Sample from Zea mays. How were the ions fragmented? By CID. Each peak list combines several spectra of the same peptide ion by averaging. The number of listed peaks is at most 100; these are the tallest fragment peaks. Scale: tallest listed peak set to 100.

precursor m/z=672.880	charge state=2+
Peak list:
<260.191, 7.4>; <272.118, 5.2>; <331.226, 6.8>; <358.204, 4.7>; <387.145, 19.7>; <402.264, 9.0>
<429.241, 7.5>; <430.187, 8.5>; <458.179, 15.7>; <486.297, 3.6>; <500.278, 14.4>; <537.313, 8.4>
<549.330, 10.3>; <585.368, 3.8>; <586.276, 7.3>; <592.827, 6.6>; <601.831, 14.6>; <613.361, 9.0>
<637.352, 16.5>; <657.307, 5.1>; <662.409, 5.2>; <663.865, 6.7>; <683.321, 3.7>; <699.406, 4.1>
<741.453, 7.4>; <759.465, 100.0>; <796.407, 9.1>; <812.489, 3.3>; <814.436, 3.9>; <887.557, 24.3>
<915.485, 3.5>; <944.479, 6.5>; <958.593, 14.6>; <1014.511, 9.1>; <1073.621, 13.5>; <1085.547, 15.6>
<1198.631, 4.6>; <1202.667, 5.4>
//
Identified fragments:
y7: 759.465
y8: 887.557
b4: 387.145
y12++: 637.352
b5: 458.179
b11: 1085.547
y9: 958.593
y11++: 601.831
internal-PLFAA: 500.278
y10: 1073.621
y5: 549.330
b8: 796.407
b10: 1014.511
y4: 402.264
internal-PLFAAL: 613.361
a5: 430.187
y10++: 537.313
internal-PLFA: 429.241
y2: 260.191
b6: 586.276
y3: 331.226
precursor-H2O++: 663.865
y11-H2O++: 592.827
y11: 1202.667
y6: 662.409
b3: 272.118
internal-PLF: 358.204
b12: 1198.631
b7: 683.321
internal-KPLF: 486.297
Peptide matches:
#1 AAEDAKPLFAALK - high, 99%
Modifications: none
Formula: C62H101N15O18
Theoretical neutral mass: 1343.7449 Da
Explained intensity: 91%
Bonds covered: 12 of 12
From protein: Endo-1,3;1,4-beta-D-glucanase (Q9ZT66)
Residues: 128-140
Species: Zea mays
Order taken from the database: none